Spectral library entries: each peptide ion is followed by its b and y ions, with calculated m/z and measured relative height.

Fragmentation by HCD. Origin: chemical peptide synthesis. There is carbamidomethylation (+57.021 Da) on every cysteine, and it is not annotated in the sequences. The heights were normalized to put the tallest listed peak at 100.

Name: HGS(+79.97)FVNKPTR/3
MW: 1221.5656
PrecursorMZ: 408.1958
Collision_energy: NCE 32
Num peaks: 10
175.119 30 y1+
187.113 9 y3++
195.088 19 b2+
276.167 7 y2+
362.086 4 b3+
373.219 100 y3+
501.314 13 y4+
608.223 8 b5+
615.357 24 y5+
714.426 4 y6+

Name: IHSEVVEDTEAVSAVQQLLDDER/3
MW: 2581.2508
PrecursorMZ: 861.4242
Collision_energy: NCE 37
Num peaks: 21
175.119 74 y1+
234.116 9 b4++
251.150 31 b2+
304.162 100 y2+
419.188 31 y3+
467.225 9 b4+
505.743 16 b9++
534.215 25 y4+
566.293 31 b5+
647.299 37 y5+
665.362 48 b6+
760.384 30 y6+
794.404 22 b7+
888.442 23 y7+
909.431 24 b8+
1016.501 45 y8+
1115.569 25 y9+
1139.521 19 b10+
1186.606 24 y10+
1210.559 23 b11+
1273.638 39 y11+

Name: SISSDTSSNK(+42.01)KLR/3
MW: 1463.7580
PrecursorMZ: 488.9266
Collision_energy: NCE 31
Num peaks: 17
175.119 8 y1+
201.123 17 b2+
288.155 1 b3+
288.203 6 y2+
394.243 4 y6++
416.298 5 y3+
437.759 9 y7++
488.283 24 y8++
545.796 17 y9++
586.404 4 y4+
589.312 20 y10++
632.828 100 y11++
700.446 7 y5+
787.478 17 y6+
874.510 20 y7+
975.558 8 y8+
1090.585 7 y9+

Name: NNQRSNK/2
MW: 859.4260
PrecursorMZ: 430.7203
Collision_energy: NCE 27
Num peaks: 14
147.113 45 y1+
229.093 24 b2+
261.156 9 y2+
316.677 8 y5++
348.188 7 y3+
357.152 2 b3+
357.668 3 b6++
373.699 100 y6++
504.289 25 y4+
513.253 12 b4+
600.285 16 b5+
632.347 58 y5+
714.328 66 b6+
746.390 31 y6+

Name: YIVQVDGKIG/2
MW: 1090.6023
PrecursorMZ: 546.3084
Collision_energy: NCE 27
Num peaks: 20
189.123 9 y2+
277.155 84 b2+
317.218 4 y3+
358.701 5 y7++
374.240 12 y4+
376.223 15 b3+
408.235 22 y8++
452.250 2 b8++
464.777 2 y9++
489.267 24 y5+
504.282 12 b4+
508.792 2 b9++
588.335 46 y6+
603.350 8 b5+
716.394 40 y7+
718.377 4 b6+
775.398 2 b7+
815.462 100 y8+
903.493 13 b8+
928.546 6 y9+

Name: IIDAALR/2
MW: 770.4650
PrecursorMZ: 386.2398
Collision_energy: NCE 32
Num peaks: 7
175.119 20 y1+
227.175 5 b2+
288.203 3 y2+
359.240 5 y3+
430.277 43 y4+
545.304 100 y5+
658.388 28 y6+

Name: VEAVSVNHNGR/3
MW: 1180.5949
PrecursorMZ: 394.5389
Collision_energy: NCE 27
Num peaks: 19
175.119 7 y1+
229.118 63 b2+
232.140 14 y2+
242.125 7 y4++
299.146 18 y5++
300.155 17 b3+
346.183 21 y3+
348.680 17 y6++
392.196 100 y7++
441.731 44 y8++
477.249 83 y9++
483.242 33 y4+
486.256 2 b5+
541.771 31 y10++
585.324 2 b6+
597.285 69 y5+
696.354 23 y6+
783.386 86 y7+
882.454 10 y8+

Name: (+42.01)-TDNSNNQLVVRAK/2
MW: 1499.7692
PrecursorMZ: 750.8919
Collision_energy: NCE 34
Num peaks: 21
147.113 15 y1+
218.150 16 y2+
373.135 19 b3+
374.251 89 y3+
460.167 21 b4+
473.319 100 y4+
521.312 11 y9++
564.828 26 y10++
572.388 97 y5+
621.849 34 y11++
679.363 35 y12++
685.472 80 y6+
688.253 15 b6+
813.531 49 y7+
816.312 14 b7+
927.573 54 y8+
929.396 11 b8+
1041.616 41 y9+
1128.648 44 y10+
1242.691 6 y11+
1357.718 8 y12+

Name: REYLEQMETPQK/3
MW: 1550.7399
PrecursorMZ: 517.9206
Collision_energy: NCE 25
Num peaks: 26
147.113 10 y1+
275.171 3 y2+
281.653 7 b4++
286.151 4 b2+
346.174 18 b5++
367.181 8 y6++
372.224 43 y3+
410.203 6 b6++
431.210 7 y7++
449.214 58 b3+
473.272 39 y4+
475.724 3 b7++
495.732 1 y8++
540.245 1 b8++
562.298 100 b4+
590.769 3 b9++
602.314 60 y5+
639.295 2 b10++
691.341 83 b5+
733.355 75 y6+
819.400 56 b6+
861.413 25 y7+
950.440 7 b7+
990.456 4 y8+
1079.483 2 b8+
1180.530 2 b9+

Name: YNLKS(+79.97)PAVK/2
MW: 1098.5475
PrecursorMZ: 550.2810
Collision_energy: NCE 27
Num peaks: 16
147.113 58 y1+
246.181 32 y2+
278.114 100 b2+
317.218 4 y3+
391.198 24 b3+
411.728 15 y7++
414.271 91 y4+
468.749 63 y8++
519.293 9 b4+
581.269 22 y5+
686.291 10 b5+
709.364 45 y6+
822.448 63 y7+
854.381 16 b7+
936.491 10 y8+
953.449 13 b8+

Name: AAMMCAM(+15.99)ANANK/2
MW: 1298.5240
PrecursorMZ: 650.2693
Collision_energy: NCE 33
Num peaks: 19
143.081 22 b2+
147.113 13 y1+
261.156 27 y2+
274.122 80 b3+
332.193 16 y3+
405.162 8 b4+
446.236 22 y4+
448.192 21 y8++
513.712 21 y9++
517.273 27 y5+
565.193 4 b5+
579.232 6 y10++
636.230 4 b6+
664.308 27 y6+
735.345 63 y7+
783.266 3 b7+
895.376 100 y8+
1026.417 52 y9+
1157.457 11 y10+